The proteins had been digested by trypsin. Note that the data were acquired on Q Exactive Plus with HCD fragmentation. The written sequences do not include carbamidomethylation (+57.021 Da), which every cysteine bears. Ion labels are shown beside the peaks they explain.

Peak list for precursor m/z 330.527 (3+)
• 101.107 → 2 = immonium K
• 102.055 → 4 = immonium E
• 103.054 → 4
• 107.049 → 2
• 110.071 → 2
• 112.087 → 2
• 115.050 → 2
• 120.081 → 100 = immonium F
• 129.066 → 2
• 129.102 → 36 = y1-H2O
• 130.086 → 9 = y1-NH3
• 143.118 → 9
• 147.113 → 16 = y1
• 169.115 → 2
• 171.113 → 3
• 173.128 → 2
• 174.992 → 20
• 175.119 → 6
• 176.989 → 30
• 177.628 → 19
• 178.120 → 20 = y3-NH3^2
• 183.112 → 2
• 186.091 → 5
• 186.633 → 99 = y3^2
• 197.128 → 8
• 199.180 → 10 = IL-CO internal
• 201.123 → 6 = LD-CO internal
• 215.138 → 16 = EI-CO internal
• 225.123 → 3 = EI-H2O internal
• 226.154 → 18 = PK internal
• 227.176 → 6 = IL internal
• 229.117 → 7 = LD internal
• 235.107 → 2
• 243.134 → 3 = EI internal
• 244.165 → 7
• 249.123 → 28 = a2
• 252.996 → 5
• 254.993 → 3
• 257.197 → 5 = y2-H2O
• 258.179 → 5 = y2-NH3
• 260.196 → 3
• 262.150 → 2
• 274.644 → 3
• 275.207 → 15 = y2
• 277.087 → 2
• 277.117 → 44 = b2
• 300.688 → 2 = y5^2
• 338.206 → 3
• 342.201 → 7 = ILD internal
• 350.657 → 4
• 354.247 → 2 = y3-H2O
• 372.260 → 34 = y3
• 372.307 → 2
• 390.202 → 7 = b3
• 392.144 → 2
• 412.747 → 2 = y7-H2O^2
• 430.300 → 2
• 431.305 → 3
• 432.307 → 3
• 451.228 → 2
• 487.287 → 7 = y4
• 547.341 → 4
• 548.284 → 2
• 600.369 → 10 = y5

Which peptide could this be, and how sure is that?
FEILDPKK (99%)

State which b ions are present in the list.
b2 and b3.

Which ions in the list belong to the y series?
y1, y2, y3, y4 and y5.

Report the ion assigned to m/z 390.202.
m/z 390.202 = b3; the first 3 residues (FEI), charge 1+.

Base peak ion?
Ion: immonium F. m/z: 120.081. Corresponds to the immonium ion of phenylalanine.